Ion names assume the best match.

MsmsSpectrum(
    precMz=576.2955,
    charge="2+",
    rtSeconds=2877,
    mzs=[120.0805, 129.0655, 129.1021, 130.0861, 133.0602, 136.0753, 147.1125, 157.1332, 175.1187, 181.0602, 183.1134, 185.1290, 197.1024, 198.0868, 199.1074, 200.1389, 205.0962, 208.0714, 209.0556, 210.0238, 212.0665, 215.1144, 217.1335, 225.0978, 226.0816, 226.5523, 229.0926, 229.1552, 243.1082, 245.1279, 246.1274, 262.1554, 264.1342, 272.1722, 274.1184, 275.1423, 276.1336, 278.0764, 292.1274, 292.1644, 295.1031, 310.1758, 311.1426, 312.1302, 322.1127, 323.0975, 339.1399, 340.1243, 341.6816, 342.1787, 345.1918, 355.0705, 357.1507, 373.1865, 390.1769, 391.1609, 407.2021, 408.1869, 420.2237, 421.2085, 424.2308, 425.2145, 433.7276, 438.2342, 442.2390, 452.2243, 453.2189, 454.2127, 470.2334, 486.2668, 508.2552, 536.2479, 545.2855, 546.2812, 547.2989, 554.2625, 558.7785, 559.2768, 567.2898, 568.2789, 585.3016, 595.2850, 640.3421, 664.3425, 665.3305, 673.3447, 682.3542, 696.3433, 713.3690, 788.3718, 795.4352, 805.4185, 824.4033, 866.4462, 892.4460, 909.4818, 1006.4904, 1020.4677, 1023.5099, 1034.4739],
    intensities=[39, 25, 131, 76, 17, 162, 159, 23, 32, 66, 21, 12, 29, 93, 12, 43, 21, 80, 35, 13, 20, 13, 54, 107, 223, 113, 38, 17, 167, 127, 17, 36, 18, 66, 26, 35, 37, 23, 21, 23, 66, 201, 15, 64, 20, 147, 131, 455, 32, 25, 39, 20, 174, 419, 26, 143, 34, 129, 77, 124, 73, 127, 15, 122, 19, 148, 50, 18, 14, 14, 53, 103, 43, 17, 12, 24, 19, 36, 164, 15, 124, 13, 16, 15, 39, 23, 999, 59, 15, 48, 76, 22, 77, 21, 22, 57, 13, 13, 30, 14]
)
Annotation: 147.1125 (y1 +K) | 310.1758 (y2 +Y) | 438.2342 (y3 +Q) | 585.3016 (y4 +F) | 682.3542 (y5 +P) | 341.6816 (y5^2+) | 795.4352 (y6 +I) | 909.4818 (y7 +N) | 243.1082 (b2 +QN) | 357.1507 (b3 +N) | 470.2334 (b4 +I) | 567.2898 (b5 +P) | 129.1021 (y1-H2O) | 130.0861 (y1-NH3) | 292.1644 (y2-H2O) | 420.2237 (y3-H2O) | 421.2085 (y3-NH3) | 568.2789 (y4-NH3) | 665.3305 (y5-NH3) | 892.4460 (y7-NH3) | 1006.4904 (y8-NH3) | 225.0978 (b2-H2O) | 226.0816 (b2-NH3) | 339.1399 (b3-H2O) | 340.1243 (b3-NH3) | 452.2243 (b4-H2O) | 696.3433 (b6-H2O) | 824.4033 (b7-H2O) | 215.1144 (a2) | 442.2390 (a4) | 217.1335 (internal PF-CO) | 229.0926 (internal NN) | 245.1279 (internal PF) | 264.1342 (internal QY-CO) | 276.1336 (internal FQ) | 292.1274 (internal QY) | 342.1787 (internal NNI) | 373.1865 (internal PFQ) | 486.2668 (internal IPFQ) | 536.2479 (internal PFQY) | 120.0805 (imm. F) | 136.0753 (imm. Y)
Best candidate: QNNIPFQYK, 99%
Mass error: -0.6 ppm
Intensity explained: 69%
Cleavages seen: 7 of 8
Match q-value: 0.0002
Taxon: Fervidobacterium changbaicum
Precursor neutral mass: 1150.576 Da

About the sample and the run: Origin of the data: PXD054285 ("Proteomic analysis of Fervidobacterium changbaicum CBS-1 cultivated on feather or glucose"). Sample organism: Fervidobacterium changbaicum. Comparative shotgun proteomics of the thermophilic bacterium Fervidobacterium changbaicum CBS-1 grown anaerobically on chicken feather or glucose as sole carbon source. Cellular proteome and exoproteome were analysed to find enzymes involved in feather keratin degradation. Proteins were subjected to digestion with trypsin. The instrument used was Orbitrap Exploris 480.